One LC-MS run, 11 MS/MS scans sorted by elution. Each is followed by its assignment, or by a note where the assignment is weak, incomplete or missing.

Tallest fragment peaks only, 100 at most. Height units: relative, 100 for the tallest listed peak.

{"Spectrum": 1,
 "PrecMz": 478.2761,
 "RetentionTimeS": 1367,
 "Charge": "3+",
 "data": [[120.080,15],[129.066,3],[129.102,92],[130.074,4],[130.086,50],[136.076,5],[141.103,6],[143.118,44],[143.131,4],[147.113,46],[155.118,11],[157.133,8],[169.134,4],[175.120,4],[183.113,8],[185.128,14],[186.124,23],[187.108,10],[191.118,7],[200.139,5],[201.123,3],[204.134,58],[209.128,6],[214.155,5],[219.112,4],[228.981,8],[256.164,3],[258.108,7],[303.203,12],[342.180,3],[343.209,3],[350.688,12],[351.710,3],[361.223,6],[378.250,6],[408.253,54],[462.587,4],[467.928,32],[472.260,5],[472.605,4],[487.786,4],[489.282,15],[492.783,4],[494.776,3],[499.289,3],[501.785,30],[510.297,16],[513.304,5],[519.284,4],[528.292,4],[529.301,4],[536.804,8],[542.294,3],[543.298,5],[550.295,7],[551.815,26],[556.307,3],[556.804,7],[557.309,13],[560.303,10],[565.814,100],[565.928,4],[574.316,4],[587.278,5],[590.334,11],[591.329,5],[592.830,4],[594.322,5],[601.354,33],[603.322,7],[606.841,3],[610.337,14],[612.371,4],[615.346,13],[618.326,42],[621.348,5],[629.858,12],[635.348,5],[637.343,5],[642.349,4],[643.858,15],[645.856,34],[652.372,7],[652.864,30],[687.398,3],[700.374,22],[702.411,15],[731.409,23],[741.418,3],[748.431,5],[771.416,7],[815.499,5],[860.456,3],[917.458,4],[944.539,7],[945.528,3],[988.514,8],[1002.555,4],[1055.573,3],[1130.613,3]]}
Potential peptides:
1. K[Methyl]AFQELK[Methyl]EQVGK [0.85]
2. K[Methyl]AFQELKE[Methyl]QVGK [0.05]
Localization is not certain.
Bond coverage: 11 of 11 | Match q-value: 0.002 | Residues the ladder does not order: none
Annotated peaks for the first candidate:
  147.113 y1
  204.134 y2
  303.203 y3
  560.303 y5
  702.411 y6
  351.710 y6++
  815.499 y7
  408.253 y7++
  944.539 y8
  536.804 y9++
  610.337 y10++
  645.856 y11++
  214.155 b2
  361.223 b3
  489.282 b4
  618.326 b5
  731.409 b6
  1002.555 b8
  501.785 b8++
  1130.613 b9
  565.814 b9++
  615.346 b10++
  643.858 b11++
  129.102 y1-H2O
  130.086 y1-NH3
  186.124 y2-H2O
  187.108 y2-NH3
  542.294 y5-H2O
  1055.573 y9-NH3
  528.292 y9-NH3++
  637.343 y11-NH3++
  343.209 b3-H2O
  472.260 b4-NH3
  492.783 b8-H2O++
  556.804 b9-H2O++
  606.841 b10-NH3++
  635.348 b11-NH3++
  590.334 a5
  472.605 precursor-NH3+++
  191.118 int(AF-CO)
  219.112 int(AF)
  258.108 int(QE)
  499.289 int(K[Methyl]EQV)
  513.304 int(QELK[Methyl])
  120.080 immonium F

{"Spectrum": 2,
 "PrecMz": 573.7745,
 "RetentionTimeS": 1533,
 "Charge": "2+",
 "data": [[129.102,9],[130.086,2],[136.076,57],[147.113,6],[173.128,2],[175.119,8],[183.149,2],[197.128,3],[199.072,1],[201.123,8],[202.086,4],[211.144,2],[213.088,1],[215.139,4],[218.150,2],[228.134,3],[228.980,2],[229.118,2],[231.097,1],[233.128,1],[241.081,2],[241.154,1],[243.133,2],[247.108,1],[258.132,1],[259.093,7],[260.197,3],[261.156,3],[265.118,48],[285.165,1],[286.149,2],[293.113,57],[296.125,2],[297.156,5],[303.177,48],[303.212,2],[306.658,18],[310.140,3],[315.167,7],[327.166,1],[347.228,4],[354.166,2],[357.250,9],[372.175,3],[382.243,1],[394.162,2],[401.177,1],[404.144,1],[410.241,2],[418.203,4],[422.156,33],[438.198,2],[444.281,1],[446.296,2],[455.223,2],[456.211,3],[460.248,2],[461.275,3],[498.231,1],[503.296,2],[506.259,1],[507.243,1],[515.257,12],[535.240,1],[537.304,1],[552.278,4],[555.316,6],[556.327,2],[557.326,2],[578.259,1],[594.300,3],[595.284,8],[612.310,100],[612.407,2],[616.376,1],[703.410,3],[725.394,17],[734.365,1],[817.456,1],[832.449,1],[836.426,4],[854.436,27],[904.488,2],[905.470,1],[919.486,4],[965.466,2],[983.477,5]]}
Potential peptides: unknown

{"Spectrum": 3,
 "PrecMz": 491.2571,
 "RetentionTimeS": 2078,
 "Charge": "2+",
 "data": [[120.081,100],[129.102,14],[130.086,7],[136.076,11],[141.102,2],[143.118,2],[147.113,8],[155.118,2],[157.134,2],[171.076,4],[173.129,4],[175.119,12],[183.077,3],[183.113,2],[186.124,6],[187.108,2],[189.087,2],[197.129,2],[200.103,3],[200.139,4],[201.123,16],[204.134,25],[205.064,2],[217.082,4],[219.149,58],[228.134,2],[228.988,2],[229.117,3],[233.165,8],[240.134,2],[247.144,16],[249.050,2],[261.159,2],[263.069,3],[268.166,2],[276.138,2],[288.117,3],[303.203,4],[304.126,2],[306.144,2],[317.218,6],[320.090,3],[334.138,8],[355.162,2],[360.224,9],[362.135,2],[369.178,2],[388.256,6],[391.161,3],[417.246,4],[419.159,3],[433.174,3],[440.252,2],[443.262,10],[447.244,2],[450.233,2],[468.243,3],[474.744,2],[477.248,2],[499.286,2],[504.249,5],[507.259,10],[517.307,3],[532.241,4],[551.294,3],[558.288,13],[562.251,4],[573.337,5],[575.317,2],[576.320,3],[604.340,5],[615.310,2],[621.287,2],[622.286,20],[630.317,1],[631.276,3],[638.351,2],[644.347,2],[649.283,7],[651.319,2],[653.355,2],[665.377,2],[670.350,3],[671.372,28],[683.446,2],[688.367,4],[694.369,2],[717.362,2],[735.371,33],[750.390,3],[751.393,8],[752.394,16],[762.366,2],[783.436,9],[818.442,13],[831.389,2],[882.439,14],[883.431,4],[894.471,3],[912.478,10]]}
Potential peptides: unassigned

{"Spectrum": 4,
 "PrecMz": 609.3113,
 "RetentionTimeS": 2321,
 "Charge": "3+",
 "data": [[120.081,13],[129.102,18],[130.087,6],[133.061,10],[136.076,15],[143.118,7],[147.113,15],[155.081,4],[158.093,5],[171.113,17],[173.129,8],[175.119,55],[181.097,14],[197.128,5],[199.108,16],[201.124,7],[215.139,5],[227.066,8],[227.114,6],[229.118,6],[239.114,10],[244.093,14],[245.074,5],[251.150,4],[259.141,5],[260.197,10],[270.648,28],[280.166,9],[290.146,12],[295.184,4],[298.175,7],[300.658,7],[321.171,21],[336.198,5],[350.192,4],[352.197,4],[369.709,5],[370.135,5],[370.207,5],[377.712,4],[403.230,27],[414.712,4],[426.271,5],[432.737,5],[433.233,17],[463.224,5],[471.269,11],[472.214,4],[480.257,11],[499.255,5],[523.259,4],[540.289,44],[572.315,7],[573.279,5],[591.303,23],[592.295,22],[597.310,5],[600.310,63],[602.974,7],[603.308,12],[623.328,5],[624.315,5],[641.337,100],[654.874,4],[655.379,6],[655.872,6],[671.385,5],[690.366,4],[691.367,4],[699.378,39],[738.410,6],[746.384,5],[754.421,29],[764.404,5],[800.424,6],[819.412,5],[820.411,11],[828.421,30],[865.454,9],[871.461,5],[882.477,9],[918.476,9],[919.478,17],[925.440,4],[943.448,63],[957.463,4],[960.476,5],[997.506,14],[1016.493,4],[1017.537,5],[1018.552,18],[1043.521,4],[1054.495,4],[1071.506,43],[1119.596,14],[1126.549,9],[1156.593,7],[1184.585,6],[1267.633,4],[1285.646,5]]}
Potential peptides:
1. SRLNEVEDQITHIDR with an M+1 precursor [0.99]
Bond coverage: 11 of 14 | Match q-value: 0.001 | Residues the ladder does not order: S1-N4
Annotated peaks:
  175.119 y1
  290.146 y2
  403.230 y3
  540.289 y4
  270.648 y4++
  641.337 y5
  321.171 y5++
  754.421 y6
  377.712 y6++
  882.477 y7
  997.506 y8
  499.255 y8++
  1126.549 y9
  471.269 b4
  600.310 b5
  300.658 b5++
  699.378 b6
  350.192 b6++
  828.421 b7
  414.712 b7++
  943.448 b8
  1071.506 b9
  1184.585 b10
  1285.646 b11
  158.093 y1-NH3
  523.259 y4-NH3
  623.328 y5-H2O
  624.315 y5-NH3
  865.454 y7-NH3
  432.737 y7-H2O++
  433.233 y7-NH3++
  227.114 b2-NH3
  925.440 b8-H2O
  463.224 b8-H2O++
  1267.633 b11-H2O
  572.315 a5
  671.385 a6
  800.424 a7
  1156.593 a10
  602.974 precursor-H2O+++
  603.308 precursor-NH3+++
  197.128 int(IT-H2O)
  201.124 int(EV-CO)
  215.139 int(IT)
  229.118 int(EV)
  239.114 int(TH)
  244.093 int(NE)
  251.150 int(HI)
  352.197 int(ITH)
  480.257 int(QITH)

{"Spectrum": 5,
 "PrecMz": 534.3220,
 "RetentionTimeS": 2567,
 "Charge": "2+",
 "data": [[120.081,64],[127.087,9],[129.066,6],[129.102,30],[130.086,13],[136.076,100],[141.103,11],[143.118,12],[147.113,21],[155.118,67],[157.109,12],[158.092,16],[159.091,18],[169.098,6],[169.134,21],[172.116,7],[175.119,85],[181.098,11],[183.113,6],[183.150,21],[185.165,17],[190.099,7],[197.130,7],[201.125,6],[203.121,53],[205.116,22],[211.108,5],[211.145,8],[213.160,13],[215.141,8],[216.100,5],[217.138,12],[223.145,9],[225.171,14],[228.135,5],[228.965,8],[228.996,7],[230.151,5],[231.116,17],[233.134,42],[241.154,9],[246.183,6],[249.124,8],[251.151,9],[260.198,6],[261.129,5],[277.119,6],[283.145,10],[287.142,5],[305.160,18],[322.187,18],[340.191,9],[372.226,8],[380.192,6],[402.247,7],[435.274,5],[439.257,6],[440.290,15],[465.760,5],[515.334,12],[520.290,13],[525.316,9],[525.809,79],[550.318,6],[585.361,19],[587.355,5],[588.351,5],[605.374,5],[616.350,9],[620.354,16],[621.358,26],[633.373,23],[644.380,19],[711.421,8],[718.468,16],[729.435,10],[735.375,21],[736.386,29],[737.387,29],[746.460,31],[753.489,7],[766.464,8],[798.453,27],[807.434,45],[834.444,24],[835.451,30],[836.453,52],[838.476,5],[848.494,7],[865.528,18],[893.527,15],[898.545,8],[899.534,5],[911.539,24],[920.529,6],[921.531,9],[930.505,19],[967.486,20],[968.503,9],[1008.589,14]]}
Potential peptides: none found

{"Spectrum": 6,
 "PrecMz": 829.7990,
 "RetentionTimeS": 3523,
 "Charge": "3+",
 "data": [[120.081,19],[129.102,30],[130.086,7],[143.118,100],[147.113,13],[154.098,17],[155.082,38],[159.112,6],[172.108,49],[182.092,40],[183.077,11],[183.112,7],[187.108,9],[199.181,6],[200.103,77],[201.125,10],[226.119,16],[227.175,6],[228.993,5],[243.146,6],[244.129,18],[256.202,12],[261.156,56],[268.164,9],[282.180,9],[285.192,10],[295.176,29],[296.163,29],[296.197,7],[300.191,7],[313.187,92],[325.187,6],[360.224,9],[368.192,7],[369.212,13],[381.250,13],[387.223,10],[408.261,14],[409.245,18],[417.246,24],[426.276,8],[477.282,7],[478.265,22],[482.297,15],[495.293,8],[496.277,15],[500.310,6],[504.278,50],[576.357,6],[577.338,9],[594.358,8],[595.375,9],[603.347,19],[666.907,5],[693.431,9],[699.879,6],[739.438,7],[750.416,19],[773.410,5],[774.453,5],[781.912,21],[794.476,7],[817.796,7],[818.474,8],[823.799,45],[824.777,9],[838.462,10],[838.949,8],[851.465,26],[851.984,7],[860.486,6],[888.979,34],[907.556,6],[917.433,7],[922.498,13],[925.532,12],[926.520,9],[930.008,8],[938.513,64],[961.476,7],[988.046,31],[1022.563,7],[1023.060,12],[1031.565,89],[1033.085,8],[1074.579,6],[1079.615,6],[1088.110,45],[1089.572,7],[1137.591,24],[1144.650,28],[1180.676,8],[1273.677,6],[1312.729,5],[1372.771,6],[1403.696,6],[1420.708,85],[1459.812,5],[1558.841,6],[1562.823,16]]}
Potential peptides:
1. QALLSVVNIKPADSQATFVSGVNK with an M+1 precursor [0.80]
2. QALLSVVN[Deamidated]IKPADSQATFVSGVNK [0.10]
Deamidation and a 13C precursor both add about 1 Da.
Annotated peaks for the first candidate:
  147.113 y1
  261.156 y2
  360.224 y3
  417.246 y4
  504.278 y5
  603.347 y6
  750.416 y7
  851.465 y8
  922.498 y9
  1137.591 y11
  1420.708 y14
  200.103 b2
  313.187 b3
  426.276 b4
  129.102 y1-H2O
  130.086 y1-NH3
  243.146 y2-H2O
  244.129 y2-NH3
  182.092 b2-H2O
  183.077 b2-NH3
  295.176 b3-H2O
  296.163 b3-NH3
  408.261 b4-H2O
  409.245 b4-NH3
  495.293 b5-H2O
  496.277 b5-NH3
  594.358 b6-H2O
  693.431 b7-H2O
  172.108 a2
  285.192 a3
  159.112 int(SV-CO)
  183.112 int(LS-H2O)
  187.108 int(SV)
  199.181 int(LL-CO)
  201.125 int(LS)
  227.175 int(LL)
  282.180 int(LSV-H2O)
  300.191 int(LSV)
  120.081 immonium F

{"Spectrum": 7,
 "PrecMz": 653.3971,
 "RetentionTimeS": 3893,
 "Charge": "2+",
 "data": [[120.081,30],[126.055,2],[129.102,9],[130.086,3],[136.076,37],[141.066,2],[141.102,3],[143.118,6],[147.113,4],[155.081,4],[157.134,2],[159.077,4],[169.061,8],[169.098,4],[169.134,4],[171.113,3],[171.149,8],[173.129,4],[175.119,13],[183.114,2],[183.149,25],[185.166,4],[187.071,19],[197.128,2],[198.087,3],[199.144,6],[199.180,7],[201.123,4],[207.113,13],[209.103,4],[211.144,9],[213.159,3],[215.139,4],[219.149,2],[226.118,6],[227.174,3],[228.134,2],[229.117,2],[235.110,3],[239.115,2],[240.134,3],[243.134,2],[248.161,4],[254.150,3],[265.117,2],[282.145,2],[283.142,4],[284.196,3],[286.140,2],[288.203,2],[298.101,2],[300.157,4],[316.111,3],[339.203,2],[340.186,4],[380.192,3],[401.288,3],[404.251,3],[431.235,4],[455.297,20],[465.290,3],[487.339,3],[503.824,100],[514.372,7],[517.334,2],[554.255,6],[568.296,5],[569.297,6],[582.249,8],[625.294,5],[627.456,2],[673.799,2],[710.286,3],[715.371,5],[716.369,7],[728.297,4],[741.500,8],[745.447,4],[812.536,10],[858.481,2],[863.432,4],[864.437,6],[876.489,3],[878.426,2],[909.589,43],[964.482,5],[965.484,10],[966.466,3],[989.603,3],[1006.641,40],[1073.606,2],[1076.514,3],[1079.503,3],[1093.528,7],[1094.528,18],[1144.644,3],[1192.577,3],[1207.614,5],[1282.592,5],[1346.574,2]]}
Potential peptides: no reliable match

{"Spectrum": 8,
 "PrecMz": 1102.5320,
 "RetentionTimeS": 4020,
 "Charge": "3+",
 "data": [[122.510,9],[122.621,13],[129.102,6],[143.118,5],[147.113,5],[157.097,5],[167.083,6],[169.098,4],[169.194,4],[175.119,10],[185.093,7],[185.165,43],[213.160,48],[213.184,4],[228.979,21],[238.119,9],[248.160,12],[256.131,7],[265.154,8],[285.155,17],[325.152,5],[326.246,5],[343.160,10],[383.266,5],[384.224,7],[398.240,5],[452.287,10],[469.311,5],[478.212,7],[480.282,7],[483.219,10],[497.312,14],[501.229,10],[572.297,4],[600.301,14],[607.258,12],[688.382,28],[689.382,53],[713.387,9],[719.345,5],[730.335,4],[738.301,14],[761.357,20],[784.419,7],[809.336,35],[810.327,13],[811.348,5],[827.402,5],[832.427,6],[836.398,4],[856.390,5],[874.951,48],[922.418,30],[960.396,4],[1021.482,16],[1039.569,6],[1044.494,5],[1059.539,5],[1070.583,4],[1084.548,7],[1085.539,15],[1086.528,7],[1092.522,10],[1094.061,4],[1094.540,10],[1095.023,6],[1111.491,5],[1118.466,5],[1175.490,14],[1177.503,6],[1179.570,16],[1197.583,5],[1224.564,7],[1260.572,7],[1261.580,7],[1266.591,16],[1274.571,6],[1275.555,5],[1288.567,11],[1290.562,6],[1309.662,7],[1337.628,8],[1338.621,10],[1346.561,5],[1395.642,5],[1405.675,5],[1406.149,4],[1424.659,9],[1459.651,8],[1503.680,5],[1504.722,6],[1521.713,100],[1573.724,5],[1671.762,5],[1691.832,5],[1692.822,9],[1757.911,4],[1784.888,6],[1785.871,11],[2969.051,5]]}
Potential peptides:
1. VILGNPEDEKDLMSAGIPSASSAVIAMEDDTK with an M+2 precursor [0.45]
2. VILGN[Deamidated]PEDEKDLMSAGIPSASSAVIAMEDDTK with an M+1 precursor [0.45]
Deamidation and a 13C precursor both add about 1 Da.
Annotated peaks for the first candidate:
  147.113 y1
  248.160 y2
  478.212 y4
  607.258 y5
  738.301 y6
  809.336 y7
  922.418 y8
  1021.482 y9
  1092.522 y10
  1179.570 y11
  1266.591 y12
  1337.628 y13
  1424.659 y14
  1521.713 y15
  761.357 y15++
  1691.832 y17
  213.160 b2
  326.246 b3
  383.266 b4
  497.312 b5
  129.102 y1-H2O
  1503.680 y15-H2O
  1395.642 y27-NH3++
  480.282 b5-NH3
  719.345 b13-NH3++
  185.165 a2
  469.311 a5
  157.097 int(PS-CO)
  167.083 int(PS-H2O)
  185.093 int(PS)
  238.119 int(PSA-H2O)
  256.131 int(PSA)
  285.155 int(LGN)
  343.160 int(PSAS)
  398.240 int(ILGN)
  501.229 int(PSASSA)
  1338.621 y13 M+1
  1692.822 y17 M+1

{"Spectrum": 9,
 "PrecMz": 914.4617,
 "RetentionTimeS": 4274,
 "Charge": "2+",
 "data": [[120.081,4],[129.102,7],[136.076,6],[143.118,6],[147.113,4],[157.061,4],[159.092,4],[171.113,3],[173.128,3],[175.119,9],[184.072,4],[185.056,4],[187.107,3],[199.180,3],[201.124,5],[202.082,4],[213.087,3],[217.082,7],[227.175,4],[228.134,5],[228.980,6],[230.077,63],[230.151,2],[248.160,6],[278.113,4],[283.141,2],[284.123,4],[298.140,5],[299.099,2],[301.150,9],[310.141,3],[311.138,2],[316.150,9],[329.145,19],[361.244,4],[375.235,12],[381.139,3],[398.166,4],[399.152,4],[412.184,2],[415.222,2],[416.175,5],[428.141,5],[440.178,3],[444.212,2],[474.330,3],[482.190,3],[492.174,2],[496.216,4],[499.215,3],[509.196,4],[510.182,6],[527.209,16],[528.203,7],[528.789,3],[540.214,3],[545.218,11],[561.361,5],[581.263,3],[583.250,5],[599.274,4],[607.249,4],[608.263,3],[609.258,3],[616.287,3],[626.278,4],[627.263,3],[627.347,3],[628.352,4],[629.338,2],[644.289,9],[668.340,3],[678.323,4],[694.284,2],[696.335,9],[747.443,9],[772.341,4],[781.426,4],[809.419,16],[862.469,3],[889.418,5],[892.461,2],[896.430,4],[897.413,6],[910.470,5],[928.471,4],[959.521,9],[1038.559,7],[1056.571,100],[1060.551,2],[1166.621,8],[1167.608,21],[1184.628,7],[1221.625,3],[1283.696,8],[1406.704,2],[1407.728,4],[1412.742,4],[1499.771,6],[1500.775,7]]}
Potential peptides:
1. NN[Deamidated]VSEVQPPDWSLITK [0.75]
2. N[Deamidated]NVSEVQPPDWSLITK [0.25]
Localization is not certain.
Annotated peaks for the first candidate:
  147.113 y1
  248.160 y2
  361.244 y3
  474.330 y4
  561.361 y5
  747.443 y6
  862.469 y7
  959.521 y8
  1056.571 y9
  528.789 y9++
  1184.628 y10
  1283.696 y11
  1412.742 y12
  1499.771 y13
  230.077 b2
  329.145 b3
  416.175 b4
  545.218 b5
  644.289 b6
  772.341 b7
  129.102 y1-H2O
  230.151 y2-H2O
  1038.559 y9-H2O
  1166.621 y10-H2O
  1167.608 y10-NH3
  311.138 b3-H2O
  398.166 b4-H2O
  399.152 b4-NH3
  527.209 b5-H2O
  626.278 b6-H2O
  627.263 b6-NH3
  202.082 a2
  301.150 a3
  173.128 int(SL-CO)
  187.107 int(VS)
  199.180 int(LI-CO)
  201.124 int(SL)
  213.087 int(PD)
  217.082 int(SE)
  227.175 int(LI)
  228.134 int(VQ)
  298.140 int(VSE-H2O)
  310.141 int(PPD)
  316.150 int(VSE)
  444.212 int(SEVQ)
  496.216 int(PPDW)
  583.250 int(PPDWS)
  696.335 int(PPDWSL)
  159.092 immonium W
  1500.775 y13 M+1

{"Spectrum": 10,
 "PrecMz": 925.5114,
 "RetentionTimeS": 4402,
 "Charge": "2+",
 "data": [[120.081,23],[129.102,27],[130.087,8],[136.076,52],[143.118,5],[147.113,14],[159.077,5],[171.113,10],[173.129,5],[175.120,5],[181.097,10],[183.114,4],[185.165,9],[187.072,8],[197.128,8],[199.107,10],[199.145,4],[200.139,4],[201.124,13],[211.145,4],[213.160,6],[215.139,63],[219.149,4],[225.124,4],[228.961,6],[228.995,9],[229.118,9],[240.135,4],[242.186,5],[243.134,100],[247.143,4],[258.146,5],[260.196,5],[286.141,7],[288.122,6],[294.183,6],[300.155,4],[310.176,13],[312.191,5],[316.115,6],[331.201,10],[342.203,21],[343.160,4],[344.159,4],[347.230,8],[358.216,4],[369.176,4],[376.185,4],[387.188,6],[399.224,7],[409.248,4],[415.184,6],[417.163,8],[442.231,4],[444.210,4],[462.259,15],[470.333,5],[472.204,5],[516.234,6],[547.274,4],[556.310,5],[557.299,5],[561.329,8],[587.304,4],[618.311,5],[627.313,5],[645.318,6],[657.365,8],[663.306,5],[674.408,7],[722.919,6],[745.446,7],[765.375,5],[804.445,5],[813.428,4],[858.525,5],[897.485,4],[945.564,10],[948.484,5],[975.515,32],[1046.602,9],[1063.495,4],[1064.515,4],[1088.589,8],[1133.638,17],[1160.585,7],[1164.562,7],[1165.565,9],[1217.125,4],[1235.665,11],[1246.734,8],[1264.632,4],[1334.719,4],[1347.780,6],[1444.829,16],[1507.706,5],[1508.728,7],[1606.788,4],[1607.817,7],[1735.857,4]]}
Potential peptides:
1. EIYPTLSTSLALVN[Deamidated]SLK [0.99]
Bond coverage: 15 of 16 | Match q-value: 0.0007 | Residues the ladder does not order: E1-I2
Annotated peaks:
  147.113 y1
  260.196 y2
  347.230 y3
  462.259 y4
  561.329 y5
  674.408 y6
  745.446 y7
  858.525 y8
  945.564 y9
  1046.602 y10
  1133.638 y11
  1246.734 y12
  1347.780 y13
  1444.829 y14
  722.919 y14++
  804.445 y15++
  243.134 b2
  129.102 y1-H2O
  130.087 y1-NH3
  242.186 y2-H2O
  225.124 b2-H2O
  215.139 a2
  171.113 int(PT-CO)
  173.129 int(LS-CO)
  181.097 int(PT-H2O)
  183.114 int(LS-H2O)
  185.165 int(LV-CO)
  199.107 int(PT)
  201.124 int(LS)
  213.160 int(LV)
  294.183 int(PTL-H2O)
  312.191 int(PTL)
  399.224 int(PTLS)
  587.304 int(PTLSTS)
  136.076 immonium Y

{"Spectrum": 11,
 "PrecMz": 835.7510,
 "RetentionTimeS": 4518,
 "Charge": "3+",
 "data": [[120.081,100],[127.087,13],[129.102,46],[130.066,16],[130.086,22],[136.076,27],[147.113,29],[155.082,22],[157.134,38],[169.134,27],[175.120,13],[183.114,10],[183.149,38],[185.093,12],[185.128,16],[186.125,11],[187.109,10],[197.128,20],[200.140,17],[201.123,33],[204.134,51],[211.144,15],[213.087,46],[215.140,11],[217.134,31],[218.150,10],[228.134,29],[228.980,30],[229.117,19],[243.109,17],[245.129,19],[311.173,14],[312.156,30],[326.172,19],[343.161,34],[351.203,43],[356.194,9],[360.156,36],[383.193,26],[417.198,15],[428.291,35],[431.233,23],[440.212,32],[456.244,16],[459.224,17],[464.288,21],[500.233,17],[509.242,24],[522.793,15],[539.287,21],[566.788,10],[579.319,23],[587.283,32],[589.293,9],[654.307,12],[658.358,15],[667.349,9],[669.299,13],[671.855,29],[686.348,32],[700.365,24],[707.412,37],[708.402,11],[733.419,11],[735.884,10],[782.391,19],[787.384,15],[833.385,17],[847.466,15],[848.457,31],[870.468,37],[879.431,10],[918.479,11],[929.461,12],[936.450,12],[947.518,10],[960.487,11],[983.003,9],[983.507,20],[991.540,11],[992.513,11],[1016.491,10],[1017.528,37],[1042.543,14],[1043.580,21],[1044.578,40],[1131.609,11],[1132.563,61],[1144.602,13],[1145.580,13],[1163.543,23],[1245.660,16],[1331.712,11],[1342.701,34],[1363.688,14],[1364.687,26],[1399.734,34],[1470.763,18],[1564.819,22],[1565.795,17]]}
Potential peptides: no reliable match

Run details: Recorded for this sample: organism: Metallosphaera javensis; material: whole cells; treatment: none (host monoculture). Protease for the digest: trypsin. Spectra were acquired by HCD fragmentation; the instrument was Orbitrap Exploris 480.